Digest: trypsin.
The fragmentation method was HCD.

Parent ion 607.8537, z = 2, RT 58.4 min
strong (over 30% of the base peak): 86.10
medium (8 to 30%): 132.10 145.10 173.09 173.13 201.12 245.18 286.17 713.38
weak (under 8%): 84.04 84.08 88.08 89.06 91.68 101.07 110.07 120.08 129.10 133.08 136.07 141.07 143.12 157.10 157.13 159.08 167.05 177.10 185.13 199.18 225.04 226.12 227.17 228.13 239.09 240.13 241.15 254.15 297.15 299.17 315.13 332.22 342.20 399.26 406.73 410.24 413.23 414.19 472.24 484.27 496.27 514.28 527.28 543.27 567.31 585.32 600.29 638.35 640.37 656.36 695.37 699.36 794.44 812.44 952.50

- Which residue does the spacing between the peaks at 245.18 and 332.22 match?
  Delta = 87.04; match: serine (S) (residue mass 87.03).

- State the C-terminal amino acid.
  Leucine or isoleucine (L/I).

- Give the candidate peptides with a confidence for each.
  TALLDAAGVASLL, probability 99%

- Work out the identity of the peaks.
  L/I immonium = 86.10, int. GV-CO = 129.10, y1 = 132.10, int. AS-H2O = 141.07, a2 = 145.10, int. GV = 157.10, int. AL-CO = 157.13, int. AS = 159.08, b2 = 173.09, int. SL-CO = 173.13, int. AL = 185.13, int. SL = 201.12, y2-H2O = 227.17, int. AGV = 228.13, y2 = 245.18, b3 = 286.17, int. AAGV = 299.17, int. DAAG = 315.13, y3 = 332.22, int. LLD = 342.20, b4 = 399.26, int. ALLD = 413.23, b5-H2O = 496.27, b5 = 514.28, b6-H2O = 567.31, b6 = 585.32, b7-H2O = 638.35, b7 = 656.36, b8-H2O = 695.37, b8 = 713.38, b9-H2O = 794.44, b9 = 812.44, b11-H2O = 952.50

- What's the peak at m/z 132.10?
  You are looking at y1 at m/z 132.10, which corresponds to the last residue (L), charge 1+.

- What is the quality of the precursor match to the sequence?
  Calculated m/z 607.8532 implies an error of +0.9 ppm.